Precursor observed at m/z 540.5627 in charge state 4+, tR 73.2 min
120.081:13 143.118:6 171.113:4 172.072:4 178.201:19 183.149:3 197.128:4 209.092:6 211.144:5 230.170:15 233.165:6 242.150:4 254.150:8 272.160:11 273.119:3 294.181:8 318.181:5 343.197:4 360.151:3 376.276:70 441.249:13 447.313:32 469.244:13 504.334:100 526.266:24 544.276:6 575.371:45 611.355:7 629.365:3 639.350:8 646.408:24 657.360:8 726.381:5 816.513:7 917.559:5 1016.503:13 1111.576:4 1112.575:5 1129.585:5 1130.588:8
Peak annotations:
m/z 376.276: y1 +K(+229.16)
m/z 447.313: y2 +A
m/z 504.334: y3 +G
m/z 575.371: y4 +A
m/z 646.408: y5 +A
m/z 816.513: y7 +GL
m/z 917.559: y8 +T
m/z 544.276: b5
m/z 657.360: b6 +I
m/z 1016.503: b10
m/z 1129.585: b11 +I
m/z 209.092: b2-H2O
m/z 469.244: b4-H2O
m/z 526.266: b5-H2O
m/z 639.350: b6-H2O
m/z 726.381: b7-H2O
m/z 1111.576: b11-H2O
m/z 629.365: a6
m/z 143.118: internal-GI-CO
m/z 171.113: internal-GI
m/z 172.072: internal-GN
m/z 183.149: internal-PL-CO
m/z 211.144: internal-PL
m/z 242.150: internal-GLA
m/z 254.150: internal-ITG-H2O
m/z 272.160: internal-ITG
m/z 273.119: internal-TGN
m/z 318.181: internal-LFG
m/z 343.197: internal-TGLA
m/z 360.151: internal-STGN
m/z 120.081: imm. F
m/z 230.170: tag ion
m/z 1112.575: b11-H2O isotope
Candidate: EPLFGISTGNIITGLAAGAK(+229.16) (prob. 99%)
Mods: a TMT 6/10/11-plex tag on K20
Chemical formula: C95[13C]4H164N23[15N]O29
Calculated monoisotopic mass: 2158.2201 Da
Precursor error: +0.8 ppm
Organism: Mus musculus
Precursor neutral mass: 2158.222 Da

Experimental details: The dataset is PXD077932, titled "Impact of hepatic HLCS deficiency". The sample material stems from Mus musculus. Recorded for this sample: run type: fraction series; material: liver; genotype: Hlcs floxed; time: 24 h fasted; tmt mix: eGFP-injected control and iCre-injected Hlcs liver knockout; fraction: 10. The proteins underwent trypsin digestion. How were the spectra acquired? On Orbitrap Fusion Lumos, using HCD.